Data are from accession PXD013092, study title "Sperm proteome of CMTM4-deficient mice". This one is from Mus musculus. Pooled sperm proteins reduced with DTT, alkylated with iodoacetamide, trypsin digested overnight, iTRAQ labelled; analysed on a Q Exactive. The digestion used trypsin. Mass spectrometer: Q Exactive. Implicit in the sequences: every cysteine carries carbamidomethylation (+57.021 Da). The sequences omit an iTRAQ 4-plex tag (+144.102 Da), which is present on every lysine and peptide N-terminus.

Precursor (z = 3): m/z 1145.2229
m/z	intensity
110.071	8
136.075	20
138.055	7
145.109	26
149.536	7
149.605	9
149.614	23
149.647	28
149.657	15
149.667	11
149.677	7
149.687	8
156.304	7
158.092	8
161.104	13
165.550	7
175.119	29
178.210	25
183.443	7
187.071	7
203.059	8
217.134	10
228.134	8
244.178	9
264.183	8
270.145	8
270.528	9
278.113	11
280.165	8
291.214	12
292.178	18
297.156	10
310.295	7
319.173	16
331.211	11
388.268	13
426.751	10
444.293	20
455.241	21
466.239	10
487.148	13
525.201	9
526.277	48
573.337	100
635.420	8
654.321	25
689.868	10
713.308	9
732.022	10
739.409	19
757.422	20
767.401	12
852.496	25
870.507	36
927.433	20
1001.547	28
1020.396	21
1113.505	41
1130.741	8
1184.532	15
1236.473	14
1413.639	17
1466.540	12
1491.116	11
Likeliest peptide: VSLEPSIMYNVTELNSVTQAGECISTFGSR
Posterior probability: 99%
Chemical formula: C144[13C]3H237N38[15N]O51S2
Monoisotopic mass: 3432.6663 Da
Precursor error: -5.7 ppm
Share of listed intensity explained: 52%
Backbone bonds with an ion: 16 of 29
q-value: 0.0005
Protein: Trafficking protein particle complex subunit 13 (Trappc13, Q3TIR1)
Protein positions: 211-240
Protein's organism: Mus musculus
Measured neutral mass: 3432.647 Da
Peaks accounted for:
110.071	8	?
136.075	20	imm Y
138.055	7	?
145.109	26	cleaved tag
149.536	7	?
149.605	9	?
149.614	23	?
149.647	28	?
149.657	15	?
149.667	11	?
149.677	7	?
149.687	8	?
156.304	7	?
158.092	8	y1-NH3+
161.104	13	?
165.550	7	?
175.119	29	y1+
178.210	25	?
183.443	7	?
187.071	7	int GE
203.059	8	?
217.134	10	?
228.134	8	int LN
244.178	9	b1+
264.183	8	?
270.145	8	?
270.528	9	?
278.113	11	int YN
280.165	8	?
291.214	12	?
292.178	18	?
297.156	10	?
310.295	7	?
319.173	16	y3+
331.211	11	b2+
388.268	13	?
426.751	10	?
444.293	20	b3+
455.241	21	?
466.239	10	y4+
487.148	13	?
525.201	9	?
526.277	48	?
573.337	100	b4+
635.420	8	?
654.321	25	y6+
689.868	10	?
713.308	9	?
732.022	10	?
739.409	19	b6-H2O+
757.422	20	b6+
767.401	12	y7+
852.496	25	b7-H2O+
870.507	36	b7+
927.433	20	y8+
1001.547	28	b8+
1020.396	21	?
1113.505	41	y10+
1130.741	8	?
1184.532	15	y11+
1236.473	14	?
1413.639	17	y13+
1466.540	12	?
1491.116	11	?